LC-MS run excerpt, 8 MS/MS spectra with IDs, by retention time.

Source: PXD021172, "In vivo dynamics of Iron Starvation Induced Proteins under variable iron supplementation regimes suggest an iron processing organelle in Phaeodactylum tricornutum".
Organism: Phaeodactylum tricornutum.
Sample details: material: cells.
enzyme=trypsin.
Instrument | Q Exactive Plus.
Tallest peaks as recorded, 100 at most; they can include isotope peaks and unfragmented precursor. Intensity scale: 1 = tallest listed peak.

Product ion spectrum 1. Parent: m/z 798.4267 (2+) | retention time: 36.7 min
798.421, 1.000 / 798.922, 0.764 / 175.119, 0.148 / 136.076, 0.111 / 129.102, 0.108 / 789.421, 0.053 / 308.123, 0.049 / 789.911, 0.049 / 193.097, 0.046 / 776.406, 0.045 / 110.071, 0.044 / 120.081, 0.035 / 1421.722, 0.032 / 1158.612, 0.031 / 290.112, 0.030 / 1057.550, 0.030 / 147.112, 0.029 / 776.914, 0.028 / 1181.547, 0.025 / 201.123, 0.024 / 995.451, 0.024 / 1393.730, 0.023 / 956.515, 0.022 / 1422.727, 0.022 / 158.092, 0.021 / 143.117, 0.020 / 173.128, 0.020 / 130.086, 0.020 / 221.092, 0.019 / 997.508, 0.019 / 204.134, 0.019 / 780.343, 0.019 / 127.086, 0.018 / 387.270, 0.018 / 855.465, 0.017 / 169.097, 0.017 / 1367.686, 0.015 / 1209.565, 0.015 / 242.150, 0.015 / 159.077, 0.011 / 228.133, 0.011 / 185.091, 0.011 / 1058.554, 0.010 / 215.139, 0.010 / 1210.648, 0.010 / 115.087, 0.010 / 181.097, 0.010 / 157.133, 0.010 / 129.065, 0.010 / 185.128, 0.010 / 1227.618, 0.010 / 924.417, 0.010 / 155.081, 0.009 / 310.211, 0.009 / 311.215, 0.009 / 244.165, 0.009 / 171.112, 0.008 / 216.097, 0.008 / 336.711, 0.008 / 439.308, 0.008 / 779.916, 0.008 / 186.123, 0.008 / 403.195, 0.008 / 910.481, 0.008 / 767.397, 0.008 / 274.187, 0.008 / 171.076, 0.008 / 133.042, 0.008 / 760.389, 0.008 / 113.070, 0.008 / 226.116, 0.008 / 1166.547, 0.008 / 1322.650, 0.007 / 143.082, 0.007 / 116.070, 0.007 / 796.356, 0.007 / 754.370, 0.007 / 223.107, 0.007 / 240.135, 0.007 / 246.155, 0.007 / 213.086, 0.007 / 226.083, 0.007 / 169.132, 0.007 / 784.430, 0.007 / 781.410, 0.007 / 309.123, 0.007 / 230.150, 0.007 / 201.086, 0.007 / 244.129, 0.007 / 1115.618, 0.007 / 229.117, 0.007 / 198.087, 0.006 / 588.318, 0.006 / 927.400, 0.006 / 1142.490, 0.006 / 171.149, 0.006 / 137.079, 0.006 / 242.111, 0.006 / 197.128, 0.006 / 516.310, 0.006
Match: GYSLTTTAEREIVR (high, 99%)
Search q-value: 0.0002
Residues the ladder does not order: G1-Y2, T5-E9
Peak identities:
imm Y: 136.076
imm Y 13C: 137.079
y1-17: 158.092
int SL-28: 173.128
y1: 175.119
a2: 193.097
int LT-18: 197.128
int AE: 201.086
int SL: 201.123
int LT: 215.139
b2: 221.092
y2: 274.187
b3-18: 290.112
b3: 308.123
b3 13C: 309.123
y3: 387.270
b4-18: 403.195
y4: 516.310
y10(2+): 588.318
y6-17: 784.430
prec-18(2+): 789.421
prec-17(2+): 789.911
prec(2+): 798.421
prec(2+) 13C: 798.922
y7-17: 855.465
b9: 924.417
y8-17: 956.515
y9-17: 1057.550
y9-17 13C: 1058.554
y10-17: 1158.612
b11: 1209.565
b12: 1322.650
a13: 1393.730
b13: 1421.722
b13 13C: 1422.727

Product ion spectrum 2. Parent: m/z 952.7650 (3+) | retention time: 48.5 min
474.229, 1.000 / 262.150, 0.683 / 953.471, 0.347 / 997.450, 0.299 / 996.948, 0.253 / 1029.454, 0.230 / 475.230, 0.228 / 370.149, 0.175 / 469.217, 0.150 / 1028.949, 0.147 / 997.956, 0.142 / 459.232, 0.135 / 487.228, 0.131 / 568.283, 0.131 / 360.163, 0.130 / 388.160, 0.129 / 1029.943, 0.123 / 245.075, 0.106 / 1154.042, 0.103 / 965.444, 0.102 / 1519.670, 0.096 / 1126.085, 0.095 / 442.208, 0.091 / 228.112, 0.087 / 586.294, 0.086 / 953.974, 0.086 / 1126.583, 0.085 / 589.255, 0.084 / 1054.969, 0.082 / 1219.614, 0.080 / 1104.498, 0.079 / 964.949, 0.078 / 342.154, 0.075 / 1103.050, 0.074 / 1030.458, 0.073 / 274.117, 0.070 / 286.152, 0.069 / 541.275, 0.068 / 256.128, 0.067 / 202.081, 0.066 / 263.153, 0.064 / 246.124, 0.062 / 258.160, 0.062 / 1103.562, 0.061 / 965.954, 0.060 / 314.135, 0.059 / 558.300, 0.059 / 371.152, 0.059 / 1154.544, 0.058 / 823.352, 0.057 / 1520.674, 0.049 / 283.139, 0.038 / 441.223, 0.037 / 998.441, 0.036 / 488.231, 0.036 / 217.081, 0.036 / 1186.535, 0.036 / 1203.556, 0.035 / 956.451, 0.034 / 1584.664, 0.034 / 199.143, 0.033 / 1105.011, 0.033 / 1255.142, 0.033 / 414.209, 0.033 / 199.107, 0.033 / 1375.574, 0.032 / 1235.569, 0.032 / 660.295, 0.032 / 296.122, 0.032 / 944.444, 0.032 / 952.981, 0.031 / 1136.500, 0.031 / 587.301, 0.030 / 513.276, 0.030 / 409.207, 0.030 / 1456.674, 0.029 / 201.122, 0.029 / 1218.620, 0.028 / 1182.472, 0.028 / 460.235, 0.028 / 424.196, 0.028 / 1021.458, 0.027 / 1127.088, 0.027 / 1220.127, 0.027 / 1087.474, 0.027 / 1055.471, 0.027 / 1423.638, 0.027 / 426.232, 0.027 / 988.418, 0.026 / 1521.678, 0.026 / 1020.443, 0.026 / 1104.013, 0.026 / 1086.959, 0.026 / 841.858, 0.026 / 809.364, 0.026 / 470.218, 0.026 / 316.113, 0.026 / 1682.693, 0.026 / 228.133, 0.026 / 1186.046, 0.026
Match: GGSWVVVDPTINQEKM[+15.9949]EM[+15.9949]YADPDSR (fairly high, 90%)
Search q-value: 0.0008
Protein's organism: Phaeodactylum tricornutum
Residues the ladder does not order: G1-S3, V7-D8, P9-M18, P22-D23, S24-R25
Peak identities:
int PT: 199.107
int VV: 199.143
b3: 202.081
int IN: 228.133
int SW-28: 246.124
int WV-28: 258.160
y2: 262.150
y2 13C: 263.153
int SW: 274.117
int WV: 286.152
int DPT-18: 296.122
int DPT: 314.135
a4: 360.163
b4-18: 370.149
b4-18 13C: 371.152
b4: 388.160
int PTIN: 426.232
a5: 459.232
a5 13C: 460.235
b5-18: 469.217
b5-18 13C: 470.218
y4: 474.229
y4 13C: 475.230
b5: 487.228
b5 13C: 488.231
a6: 558.300
b6-18: 568.283
b6: 586.294
b6 13C: 587.301
y5: 589.255
y6: 660.295
y7: 823.352
y17-64(2+): 996.948
y17-64(2+) 13C: 997.450
y17-64(2+) 13C2: 997.956
y17-17(2+): 1020.443
y17(2+): 1028.949
y17(2+) 13C: 1029.454
y10-64: 1182.472

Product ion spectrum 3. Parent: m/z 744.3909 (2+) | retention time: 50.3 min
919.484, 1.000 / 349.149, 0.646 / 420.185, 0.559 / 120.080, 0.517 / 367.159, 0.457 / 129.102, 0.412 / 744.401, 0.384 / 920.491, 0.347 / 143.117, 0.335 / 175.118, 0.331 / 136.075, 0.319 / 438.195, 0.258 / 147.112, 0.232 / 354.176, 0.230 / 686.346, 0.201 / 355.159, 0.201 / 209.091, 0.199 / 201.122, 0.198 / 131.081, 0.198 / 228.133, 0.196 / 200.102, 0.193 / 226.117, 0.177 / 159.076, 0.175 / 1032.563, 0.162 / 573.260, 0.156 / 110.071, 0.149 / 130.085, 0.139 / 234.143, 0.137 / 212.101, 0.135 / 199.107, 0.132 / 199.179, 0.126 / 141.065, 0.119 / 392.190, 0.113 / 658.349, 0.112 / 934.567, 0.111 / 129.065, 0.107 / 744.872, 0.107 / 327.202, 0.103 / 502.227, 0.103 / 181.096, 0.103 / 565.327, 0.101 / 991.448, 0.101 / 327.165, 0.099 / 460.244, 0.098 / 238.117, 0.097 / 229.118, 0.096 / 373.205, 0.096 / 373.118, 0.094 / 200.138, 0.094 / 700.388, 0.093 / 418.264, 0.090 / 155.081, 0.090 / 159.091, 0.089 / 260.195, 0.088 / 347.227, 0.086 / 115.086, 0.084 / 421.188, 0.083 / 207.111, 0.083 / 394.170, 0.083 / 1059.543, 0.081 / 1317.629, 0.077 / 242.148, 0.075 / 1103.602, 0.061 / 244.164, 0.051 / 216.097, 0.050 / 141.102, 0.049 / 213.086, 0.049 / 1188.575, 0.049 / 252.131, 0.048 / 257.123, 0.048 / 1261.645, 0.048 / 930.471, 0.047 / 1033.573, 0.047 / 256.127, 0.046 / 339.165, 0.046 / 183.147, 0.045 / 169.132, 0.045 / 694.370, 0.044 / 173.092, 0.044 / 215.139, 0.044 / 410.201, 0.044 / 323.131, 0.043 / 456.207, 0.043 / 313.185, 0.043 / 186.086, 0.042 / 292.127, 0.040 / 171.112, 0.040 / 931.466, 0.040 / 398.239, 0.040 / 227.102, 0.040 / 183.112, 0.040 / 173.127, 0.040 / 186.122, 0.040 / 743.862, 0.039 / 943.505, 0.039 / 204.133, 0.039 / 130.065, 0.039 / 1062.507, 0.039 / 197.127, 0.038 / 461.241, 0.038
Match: EPGTALPQEFALSK (high, 99%)
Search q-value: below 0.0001
Protein's organism: Phaeodactylum tricornutum
Residues the ladder does not order: E1-P2, G3-T4, P7-Q8
Peak identities:
imm F: 120.080
y1-18: 129.102
y1-17: 130.085
y1: 147.112
a2: 199.107
b2-18: 209.091
b2: 227.102
y2: 234.143
a3: 256.127
int PGTA: 327.165
y3: 347.227
int PQE: 355.159
b4-18: 367.159
y4: 418.264
b5-18: 438.195
b5: 456.207
y8(2+): 460.244
int PQEF: 502.227
y5: 565.327
int PQEFA: 573.260
int PQEFAL: 686.346
y6: 694.370
y8: 919.484
y8 13C: 920.491
y9: 1032.563
y9 13C: 1033.573
y10: 1103.602

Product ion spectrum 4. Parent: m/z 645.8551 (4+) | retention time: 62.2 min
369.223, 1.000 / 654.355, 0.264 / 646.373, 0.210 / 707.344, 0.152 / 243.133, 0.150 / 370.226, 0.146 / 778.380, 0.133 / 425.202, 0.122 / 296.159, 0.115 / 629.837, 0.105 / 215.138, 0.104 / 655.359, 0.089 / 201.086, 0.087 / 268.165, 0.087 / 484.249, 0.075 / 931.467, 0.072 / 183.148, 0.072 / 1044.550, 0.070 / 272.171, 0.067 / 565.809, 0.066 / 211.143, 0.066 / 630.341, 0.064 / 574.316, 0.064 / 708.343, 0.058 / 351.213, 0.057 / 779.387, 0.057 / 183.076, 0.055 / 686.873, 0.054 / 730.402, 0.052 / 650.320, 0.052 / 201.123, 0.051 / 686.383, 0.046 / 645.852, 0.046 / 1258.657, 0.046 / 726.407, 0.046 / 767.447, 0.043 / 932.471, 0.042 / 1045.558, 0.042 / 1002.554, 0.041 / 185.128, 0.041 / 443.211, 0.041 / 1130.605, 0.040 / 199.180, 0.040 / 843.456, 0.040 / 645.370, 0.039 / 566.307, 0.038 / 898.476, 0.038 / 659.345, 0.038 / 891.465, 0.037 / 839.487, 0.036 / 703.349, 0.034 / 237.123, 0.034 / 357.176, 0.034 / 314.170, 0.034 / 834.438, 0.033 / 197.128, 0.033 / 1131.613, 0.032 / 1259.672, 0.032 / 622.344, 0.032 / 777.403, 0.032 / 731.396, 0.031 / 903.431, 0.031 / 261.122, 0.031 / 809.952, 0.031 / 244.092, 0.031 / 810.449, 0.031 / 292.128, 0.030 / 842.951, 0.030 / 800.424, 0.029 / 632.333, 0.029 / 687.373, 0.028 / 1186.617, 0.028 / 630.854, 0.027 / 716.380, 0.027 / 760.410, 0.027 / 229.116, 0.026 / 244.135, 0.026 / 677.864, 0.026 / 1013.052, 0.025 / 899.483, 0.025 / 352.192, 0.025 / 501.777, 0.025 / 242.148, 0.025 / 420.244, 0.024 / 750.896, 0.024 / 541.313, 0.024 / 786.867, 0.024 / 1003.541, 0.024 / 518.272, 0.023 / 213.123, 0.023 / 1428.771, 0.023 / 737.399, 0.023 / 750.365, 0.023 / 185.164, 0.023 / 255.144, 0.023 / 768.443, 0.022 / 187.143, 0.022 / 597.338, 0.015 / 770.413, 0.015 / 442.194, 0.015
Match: EAIELPLLQHHLYQQIGIDPPR (high, 99%)
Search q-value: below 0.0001
Protein's organism: Phaeodactylum tricornutum
Residues the ladder does not order: E1-A2, P6-L12, Y13-Q14, Q15-I16, P21-R22
Peak identities:
b2-18: 183.076
int LP-28: 183.148
int AI: 185.128
b2: 201.086
int ID-28: 201.123
int LP: 211.143
int IE-28: 215.138
int ID: 229.116
int LQ: 242.148
int IE: 243.133
int IE 13C: 244.135
y2-17: 255.144
y2: 272.171
int YQ: 292.128
b3-18: 296.159
b3: 314.170
y3-18: 351.213
y3: 369.223
y3 13C: 370.226
b4-18: 425.202
b4: 443.211
y4: 484.249
y5: 597.338
prec(4+): 645.852
y6: 654.355
y6 13C: 655.359
int PLLQHH: 726.407
b20(3+): 770.413
b14(2+): 843.456
b15-18(2+): 898.476
y17(2+): 1013.052
y10: 1186.617

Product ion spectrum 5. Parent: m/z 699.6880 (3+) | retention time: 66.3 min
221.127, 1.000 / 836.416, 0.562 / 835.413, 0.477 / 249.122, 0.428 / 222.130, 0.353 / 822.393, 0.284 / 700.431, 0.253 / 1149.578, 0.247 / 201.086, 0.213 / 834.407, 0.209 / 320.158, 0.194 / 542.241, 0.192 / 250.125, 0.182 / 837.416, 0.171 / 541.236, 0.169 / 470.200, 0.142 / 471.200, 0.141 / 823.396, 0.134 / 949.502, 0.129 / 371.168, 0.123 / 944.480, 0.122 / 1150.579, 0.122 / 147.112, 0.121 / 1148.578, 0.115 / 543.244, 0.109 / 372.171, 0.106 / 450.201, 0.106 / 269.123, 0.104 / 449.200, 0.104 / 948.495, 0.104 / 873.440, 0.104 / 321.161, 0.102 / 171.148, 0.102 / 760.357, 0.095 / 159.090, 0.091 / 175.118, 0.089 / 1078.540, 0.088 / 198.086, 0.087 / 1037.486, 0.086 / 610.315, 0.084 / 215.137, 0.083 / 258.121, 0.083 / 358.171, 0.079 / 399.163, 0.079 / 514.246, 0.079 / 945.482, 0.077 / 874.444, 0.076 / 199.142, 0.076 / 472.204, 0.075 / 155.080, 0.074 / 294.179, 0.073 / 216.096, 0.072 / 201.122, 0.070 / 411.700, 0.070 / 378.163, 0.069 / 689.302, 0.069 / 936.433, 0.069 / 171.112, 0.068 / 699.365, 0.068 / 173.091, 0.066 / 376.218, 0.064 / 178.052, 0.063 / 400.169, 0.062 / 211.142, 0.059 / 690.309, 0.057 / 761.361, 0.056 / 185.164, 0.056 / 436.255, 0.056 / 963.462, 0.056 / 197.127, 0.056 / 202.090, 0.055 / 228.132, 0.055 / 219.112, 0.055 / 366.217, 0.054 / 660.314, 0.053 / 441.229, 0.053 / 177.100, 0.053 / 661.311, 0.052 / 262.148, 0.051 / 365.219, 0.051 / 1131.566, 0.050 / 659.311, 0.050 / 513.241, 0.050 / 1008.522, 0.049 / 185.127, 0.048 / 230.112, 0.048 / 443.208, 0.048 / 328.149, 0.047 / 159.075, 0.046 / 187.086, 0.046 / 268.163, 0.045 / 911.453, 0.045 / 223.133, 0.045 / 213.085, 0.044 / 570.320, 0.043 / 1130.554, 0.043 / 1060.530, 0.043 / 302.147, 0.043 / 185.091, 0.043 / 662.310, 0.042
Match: GASAAIVVYDITNPDSFTGAK (high, 99%)
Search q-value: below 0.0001
Protein's organism: Phaeodactylum tricornutum
Residues the ladder does not order: G1-S3, I6-V7, V8-I11, P14-D15, T18-A20
Peak identities:
y1: 147.112
b3-18: 198.086
y2-17: 201.122
b3: 216.096
y5(2+): 262.148
b4-18: 269.123
b5: 358.171
y4: 376.218
y8(2+): 411.700
b7: 570.320
y6: 610.315
y8: 822.393
y8 13C: 823.396
y9: 936.433
y10: 1037.486

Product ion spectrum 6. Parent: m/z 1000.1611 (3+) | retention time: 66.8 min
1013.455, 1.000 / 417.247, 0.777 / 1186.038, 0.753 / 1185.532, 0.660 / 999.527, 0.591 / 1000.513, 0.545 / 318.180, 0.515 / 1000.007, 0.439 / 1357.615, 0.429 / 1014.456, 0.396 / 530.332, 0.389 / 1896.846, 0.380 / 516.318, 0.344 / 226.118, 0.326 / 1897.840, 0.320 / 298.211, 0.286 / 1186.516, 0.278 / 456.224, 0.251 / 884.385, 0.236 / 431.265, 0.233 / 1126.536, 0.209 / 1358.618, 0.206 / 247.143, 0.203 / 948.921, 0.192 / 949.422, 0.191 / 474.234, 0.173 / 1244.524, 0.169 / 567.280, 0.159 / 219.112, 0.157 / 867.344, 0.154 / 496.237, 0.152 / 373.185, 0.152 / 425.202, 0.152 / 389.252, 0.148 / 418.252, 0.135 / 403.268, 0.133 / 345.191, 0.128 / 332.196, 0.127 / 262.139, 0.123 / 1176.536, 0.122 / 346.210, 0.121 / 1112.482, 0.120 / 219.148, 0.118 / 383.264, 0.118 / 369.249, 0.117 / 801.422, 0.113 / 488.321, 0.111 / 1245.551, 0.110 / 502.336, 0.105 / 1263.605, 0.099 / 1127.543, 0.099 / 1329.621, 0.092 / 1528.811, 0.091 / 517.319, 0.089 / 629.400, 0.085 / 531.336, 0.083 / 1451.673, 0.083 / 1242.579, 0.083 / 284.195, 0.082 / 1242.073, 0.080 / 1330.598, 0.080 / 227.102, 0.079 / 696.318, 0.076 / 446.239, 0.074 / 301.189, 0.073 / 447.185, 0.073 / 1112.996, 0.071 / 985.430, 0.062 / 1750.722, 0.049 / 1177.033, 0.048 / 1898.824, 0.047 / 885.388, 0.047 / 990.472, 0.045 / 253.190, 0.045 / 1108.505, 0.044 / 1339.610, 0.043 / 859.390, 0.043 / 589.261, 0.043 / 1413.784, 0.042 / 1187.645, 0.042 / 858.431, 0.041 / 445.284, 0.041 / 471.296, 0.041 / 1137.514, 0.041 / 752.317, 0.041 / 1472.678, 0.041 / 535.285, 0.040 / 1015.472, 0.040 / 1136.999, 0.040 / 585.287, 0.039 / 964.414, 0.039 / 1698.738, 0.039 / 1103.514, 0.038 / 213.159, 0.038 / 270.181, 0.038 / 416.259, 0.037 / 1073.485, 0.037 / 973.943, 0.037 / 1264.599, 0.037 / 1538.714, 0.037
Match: VVVFAIPGAFTPTC[+57.0215]SSTHLPGYEAAYDK (high, 99%)
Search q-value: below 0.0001
Protein's organism: Phaeodactylum tricornutum
Residues the ladder does not order: A9-T11, P12-T13, S16-T17, P20-G21, D27-K28
Peak identities:
int PGA: 226.118
y2: 262.139
b3: 298.211
int VFA: 318.180
int FAI: 332.196
int VVF: 346.210
int PGAF: 373.185
int VVFA: 417.247
int VVFA 13C: 418.252
y3: 425.202
int VFAI: 431.265
b4: 445.284
int PGYE: 447.185
int PGAFT: 474.234
a5: 488.321
y4: 496.237
b5: 516.318
b5 13C: 517.319
y5: 567.280
int PGYEAA: 589.261
b6: 629.400
y6: 696.318
y7: 859.390
y17(2+): 948.921
y17(2+) 13C: 949.422
y9: 1013.455
y9 13C: 1014.456
y20(2+): 1108.505
y10: 1126.536
y10 13C: 1127.543
y21(2+): 1136.999
y22-18(2+): 1176.536
y22-18(2+) 13C: 1177.033
y22(2+): 1185.532
y22(2+) 13C: 1186.038
y23(2+): 1242.073
y23(2+) 13C: 1242.579
y11: 1263.605
y11 13C: 1264.599
y13: 1451.673
y14: 1538.714
y15: 1698.738
y17: 1896.846
y17 13C: 1897.840

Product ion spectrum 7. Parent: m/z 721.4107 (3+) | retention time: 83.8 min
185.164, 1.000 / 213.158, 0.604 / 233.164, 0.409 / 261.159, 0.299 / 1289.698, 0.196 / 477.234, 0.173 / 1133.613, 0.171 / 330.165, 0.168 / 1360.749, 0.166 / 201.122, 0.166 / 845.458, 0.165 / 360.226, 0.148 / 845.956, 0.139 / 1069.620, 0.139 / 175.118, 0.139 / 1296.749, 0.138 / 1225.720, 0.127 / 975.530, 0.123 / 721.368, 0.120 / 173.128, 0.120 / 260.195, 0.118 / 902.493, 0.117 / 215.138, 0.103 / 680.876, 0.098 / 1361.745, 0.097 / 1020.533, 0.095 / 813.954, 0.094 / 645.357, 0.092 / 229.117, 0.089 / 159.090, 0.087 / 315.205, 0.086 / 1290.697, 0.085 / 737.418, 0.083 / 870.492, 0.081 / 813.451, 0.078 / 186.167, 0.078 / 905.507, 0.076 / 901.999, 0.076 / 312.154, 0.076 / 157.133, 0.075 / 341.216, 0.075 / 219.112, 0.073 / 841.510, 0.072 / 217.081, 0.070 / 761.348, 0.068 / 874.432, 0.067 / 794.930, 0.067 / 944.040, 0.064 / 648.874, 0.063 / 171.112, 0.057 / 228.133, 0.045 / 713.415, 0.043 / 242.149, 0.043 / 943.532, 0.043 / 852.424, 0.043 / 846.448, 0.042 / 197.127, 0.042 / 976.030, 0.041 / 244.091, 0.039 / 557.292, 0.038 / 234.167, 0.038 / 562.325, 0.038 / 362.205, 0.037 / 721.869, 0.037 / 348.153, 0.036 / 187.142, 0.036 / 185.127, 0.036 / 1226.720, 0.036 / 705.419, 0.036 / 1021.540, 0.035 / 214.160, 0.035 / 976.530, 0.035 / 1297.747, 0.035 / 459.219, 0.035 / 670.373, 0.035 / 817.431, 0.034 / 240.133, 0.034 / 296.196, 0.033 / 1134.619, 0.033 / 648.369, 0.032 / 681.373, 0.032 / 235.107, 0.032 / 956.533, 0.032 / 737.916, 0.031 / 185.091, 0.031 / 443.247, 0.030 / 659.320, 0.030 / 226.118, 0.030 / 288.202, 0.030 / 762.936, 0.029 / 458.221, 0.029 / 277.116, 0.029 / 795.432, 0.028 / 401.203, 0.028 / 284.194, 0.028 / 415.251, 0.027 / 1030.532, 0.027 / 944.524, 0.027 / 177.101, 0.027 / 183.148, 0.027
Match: VLFLTDIAGVLDKEM[+15.9949]QLLK (high, 99%)
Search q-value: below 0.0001
Protein's organism: Phaeodactylum tricornutum
Residues the ladder does not order: V1-L2, G9-V10, K13-E14, M15-Q16, L18-K19
Peak identities:
int IA-28: 157.133
int IA: 185.127
a2: 185.164
a2 13C: 186.167
y3(2+): 187.142
int LT-18: 197.127
int DI-28: 201.122
b2: 213.158
b2 13C: 214.160
int LT: 215.138
int TD: 217.081
int AGV: 228.133
int DI: 229.117
int LF-28: 233.164
int LF-28 13C: 234.167
int QL: 242.149
y2: 260.195
int LF: 261.159
int LTD-18: 312.154
int LTD: 330.165
int IAGV: 341.216
b3: 360.226
int FLT: 362.205
int TDIA: 401.203
int LTDI: 443.247
int FLTD: 477.234
y11(2+): 645.357
y5: 648.369
y12-64(2+): 648.874
y12(2+): 680.876
y12(2+) 13C: 681.373
y13-64(2+): 705.419
y6-64: 713.415
y13(2+): 737.418
y13(2+) 13C: 737.916
y14(2+): 794.930
y14(2+) 13C: 795.432
y15-64(2+): 813.451
y15-64(2+) 13C: 813.954
y7-64: 841.510
y15(2+): 845.458
y15(2+) 13C: 845.956
y16(2+): 901.999
y16(2+) 13C: 902.493
y7: 905.507
y17-64(2+): 943.532
y17-64(2+) 13C: 944.040
y8-64: 956.533
y17(2+): 975.530
y17(2+) 13C: 976.030
y17(2+) 13C2: 976.530
y8: 1020.533
y8 13C: 1021.540
y9-64: 1069.620
y9: 1133.613
y9 13C: 1134.619
y11: 1289.698
y11 13C: 1290.697
y12-64: 1296.749
y12-64 13C: 1297.747
y12: 1360.749
y12 13C: 1361.745

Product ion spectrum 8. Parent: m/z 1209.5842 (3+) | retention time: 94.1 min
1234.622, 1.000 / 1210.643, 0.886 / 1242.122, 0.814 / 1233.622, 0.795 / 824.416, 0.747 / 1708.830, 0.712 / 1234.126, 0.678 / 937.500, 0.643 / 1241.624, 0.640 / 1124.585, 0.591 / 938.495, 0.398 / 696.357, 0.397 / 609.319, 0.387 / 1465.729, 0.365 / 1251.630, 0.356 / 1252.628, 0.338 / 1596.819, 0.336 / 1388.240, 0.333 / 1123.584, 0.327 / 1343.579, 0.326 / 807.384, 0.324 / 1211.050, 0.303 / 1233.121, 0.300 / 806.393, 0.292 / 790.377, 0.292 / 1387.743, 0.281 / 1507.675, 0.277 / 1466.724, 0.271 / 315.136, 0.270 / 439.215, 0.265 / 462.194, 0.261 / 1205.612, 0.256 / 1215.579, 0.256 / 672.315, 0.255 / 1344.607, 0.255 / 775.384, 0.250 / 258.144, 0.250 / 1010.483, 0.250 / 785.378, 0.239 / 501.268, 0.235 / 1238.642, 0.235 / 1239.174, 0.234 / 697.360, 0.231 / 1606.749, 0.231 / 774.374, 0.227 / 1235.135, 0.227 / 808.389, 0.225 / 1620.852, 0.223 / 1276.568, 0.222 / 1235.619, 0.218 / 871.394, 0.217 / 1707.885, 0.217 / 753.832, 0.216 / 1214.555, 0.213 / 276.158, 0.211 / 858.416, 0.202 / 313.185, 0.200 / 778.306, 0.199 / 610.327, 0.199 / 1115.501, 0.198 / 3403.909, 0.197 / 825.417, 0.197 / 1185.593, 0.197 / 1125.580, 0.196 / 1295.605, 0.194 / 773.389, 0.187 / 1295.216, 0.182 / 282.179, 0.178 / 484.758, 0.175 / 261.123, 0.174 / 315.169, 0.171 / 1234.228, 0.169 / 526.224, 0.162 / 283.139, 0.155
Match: LDDTNPSKEDVEYVNSILEDVQWIQSGLYEK (fairly high, 90%)
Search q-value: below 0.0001
Protein's organism: Phaeodactylum tricornutum
Residues the ladder does not order: L1-D10, V14-I17, L18-E19, D20-V21, G27-L28, E30-K31
Peak identities:
y2-18: 258.144
y2: 276.158
int PSK: 313.185
int NSI: 315.169
y3: 439.215
y5: 609.319
y5 13C: 610.327
b12(2+): 672.315
y6: 696.357
y6 13C: 697.360
b13(2+): 753.832
y7-18: 806.393
y7-17: 807.384
y7-17 13C: 808.389
y7: 824.416
y7 13C: 825.417
y8: 937.500
y8 13C: 938.495
b10: 1115.501
y9: 1123.584
b11: 1214.555
y10-18: 1233.622
y10-18 13C: 1234.622
y10-18 13C2: 1235.619
y10: 1251.630
y10 13C: 1252.628
b12: 1343.579
y12: 1465.729
y12 13C: 1466.724
y14: 1707.885